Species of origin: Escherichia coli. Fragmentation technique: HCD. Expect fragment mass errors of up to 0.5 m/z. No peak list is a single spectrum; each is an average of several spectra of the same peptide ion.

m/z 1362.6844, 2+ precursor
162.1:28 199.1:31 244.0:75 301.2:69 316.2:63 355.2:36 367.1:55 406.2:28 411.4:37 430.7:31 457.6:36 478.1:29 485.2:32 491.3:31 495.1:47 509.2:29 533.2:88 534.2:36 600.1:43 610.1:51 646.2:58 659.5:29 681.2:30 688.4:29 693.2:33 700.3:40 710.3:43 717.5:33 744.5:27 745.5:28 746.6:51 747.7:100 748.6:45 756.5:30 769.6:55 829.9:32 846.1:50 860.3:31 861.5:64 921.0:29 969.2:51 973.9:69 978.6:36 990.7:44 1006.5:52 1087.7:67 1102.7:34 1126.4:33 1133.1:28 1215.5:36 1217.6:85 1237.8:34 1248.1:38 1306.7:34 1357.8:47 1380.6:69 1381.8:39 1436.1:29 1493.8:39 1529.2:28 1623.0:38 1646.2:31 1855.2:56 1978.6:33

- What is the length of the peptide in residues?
  Length: 24 residues.

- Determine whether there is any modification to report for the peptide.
  No modifications to list.

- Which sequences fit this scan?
  LANEGIFTQQELYDELLTLADEAK, probability 0.99

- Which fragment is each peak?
    533.2 y5
  646.2 y6
  860.3 y8
  1217.6 y11
  1380.6 y12
  1493.8 y13
  990.7 y17^2+
  485.2 b5
  745.5 b7
  747.7 y13^2+ or y7
  1102.7 y10 or b10
  534.2 y5 iso1

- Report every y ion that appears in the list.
  y5, y6, y8, y11, y12, y13 and y17.